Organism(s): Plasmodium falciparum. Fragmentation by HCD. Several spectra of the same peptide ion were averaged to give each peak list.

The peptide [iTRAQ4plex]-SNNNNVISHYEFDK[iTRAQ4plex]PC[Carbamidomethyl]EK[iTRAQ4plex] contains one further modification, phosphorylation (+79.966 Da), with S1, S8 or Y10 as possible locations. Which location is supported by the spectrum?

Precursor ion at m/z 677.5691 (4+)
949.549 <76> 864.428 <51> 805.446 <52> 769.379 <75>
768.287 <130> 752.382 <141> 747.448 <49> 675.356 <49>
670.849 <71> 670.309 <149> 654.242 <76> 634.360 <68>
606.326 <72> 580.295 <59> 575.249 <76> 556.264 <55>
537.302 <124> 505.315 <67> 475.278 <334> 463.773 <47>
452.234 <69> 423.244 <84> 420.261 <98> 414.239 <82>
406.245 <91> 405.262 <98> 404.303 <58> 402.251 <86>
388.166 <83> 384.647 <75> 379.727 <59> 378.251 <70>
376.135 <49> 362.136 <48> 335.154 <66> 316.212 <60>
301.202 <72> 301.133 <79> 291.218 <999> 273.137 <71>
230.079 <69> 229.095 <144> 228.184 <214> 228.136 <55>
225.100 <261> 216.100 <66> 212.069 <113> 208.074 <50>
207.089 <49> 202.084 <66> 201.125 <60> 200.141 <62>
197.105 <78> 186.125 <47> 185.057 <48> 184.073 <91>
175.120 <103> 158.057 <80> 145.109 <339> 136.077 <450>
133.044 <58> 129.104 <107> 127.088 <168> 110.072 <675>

It is on S1, making the peptide [iTRAQ4plex]-S[Phospho]NNNNVISHYEFDK[iTRAQ4plex]PC[Carbamidomethyl]EK[iTRAQ4plex]. The modification must be on S1, not on S8, to fit b4 at 654.242, b5 at 768.287 and y11++ at 864.428. ion(s): b4 at 654.242, y9++ at 752.382 and b5 at 768.287 | fits: S1 | does not fit: Y10.

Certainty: confident, 99%
Peak identities: 291.218 -> y1; 110.072 -> imm H; 136.077 -> imm Y; 145.109 -> intact tag; 475.278 -> y5++; 225.100 -> int. SH; 670.309 -> b5-H3PO4; 229.095 -> int. NN; 752.382 -> y9++; 768.287 -> b5; 420.261 -> y2; 402.251 -> y2-H2O; 388.166 -> int. SHY; 414.239 -> int. NVIS; 301.133 -> int. HY; 197.105 -> int. SH-CO; 654.242 -> b4; 949.549 -> y5; 769.379 -> b6-H3PO4; 606.326 -> y7++; 670.849 -> y8++; 273.137 -> int. HY-CO; 201.125 -> int. IS; 580.295 -> y3; 133.044 -> imm C(cam); 556.264 -> b4-H3PO4; 864.428 -> y11++; 207.089 -> int. SH-H2O